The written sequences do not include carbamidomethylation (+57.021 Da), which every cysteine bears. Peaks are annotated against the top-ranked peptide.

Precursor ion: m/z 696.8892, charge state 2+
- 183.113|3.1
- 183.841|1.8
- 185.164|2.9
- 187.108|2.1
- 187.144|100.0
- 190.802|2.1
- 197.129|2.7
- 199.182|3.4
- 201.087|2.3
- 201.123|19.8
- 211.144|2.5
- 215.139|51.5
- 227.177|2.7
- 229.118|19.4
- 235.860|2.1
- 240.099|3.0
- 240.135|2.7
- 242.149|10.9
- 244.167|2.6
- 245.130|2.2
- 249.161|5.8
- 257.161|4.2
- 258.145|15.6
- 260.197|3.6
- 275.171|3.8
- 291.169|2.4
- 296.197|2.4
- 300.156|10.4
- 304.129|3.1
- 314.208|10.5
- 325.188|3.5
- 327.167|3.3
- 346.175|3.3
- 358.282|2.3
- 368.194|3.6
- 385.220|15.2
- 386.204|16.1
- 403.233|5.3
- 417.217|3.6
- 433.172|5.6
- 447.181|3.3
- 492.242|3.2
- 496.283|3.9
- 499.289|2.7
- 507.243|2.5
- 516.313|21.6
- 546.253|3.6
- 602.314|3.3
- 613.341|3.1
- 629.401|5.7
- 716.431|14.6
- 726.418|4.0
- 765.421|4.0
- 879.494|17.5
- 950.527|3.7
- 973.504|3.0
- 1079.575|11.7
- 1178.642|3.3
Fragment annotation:
183.113 → int SI-H2O
187.144 → a2
197.129 → b2-H2O
199.182 → int IL-CO
201.087 → int EA
201.123 → int SI
215.139 → b2
227.177 → int IL
229.118 → int VE
242.149 → int LQ
257.161 → y2-H2O
258.145 → y2-NH3
275.171 → y2
296.197 → b3-H2O
300.156 → int VEA
314.208 → b3
385.220 → y3-H2O
386.204 → y3-NH3
403.233 → y3
499.289 → y4-NH3
516.313 → y4
629.401 → y5
716.431 → y6
879.494 → y7
950.527 → y8
1079.575 → y9
1178.642 → y10
Assignment: TLVEAYSILQQK - secure
Modifications: none; Elemental formula: C63H105N15O20; Monoisotopic mass: 1391.7660 Da; Mass error: -1.6 ppm; Matched intensity: 80%; From protein: Uncharacterized protein (LMXM_25_0200, E9AX96); Location: 1161-1172; Measured neutral mass: 1391.764 Da; Order not shown by the fragments: T1-L2, Q11-K12

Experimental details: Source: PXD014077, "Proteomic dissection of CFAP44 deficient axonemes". Sampled organism(s): Leishmania mexicana MHOM/GT/2001/U1103. Promastigotes extracted with 1% octylglucoside, then 1M NaCl; flagellar skeletons purified by sucrose gradient centrifugation; FASP tryptic digestion; LC-MS/MS on Q Exactive; label-free quantitation (SINQ). Digestion: trypsin. MS2 spectra: HCD, acquired on Q Exactive.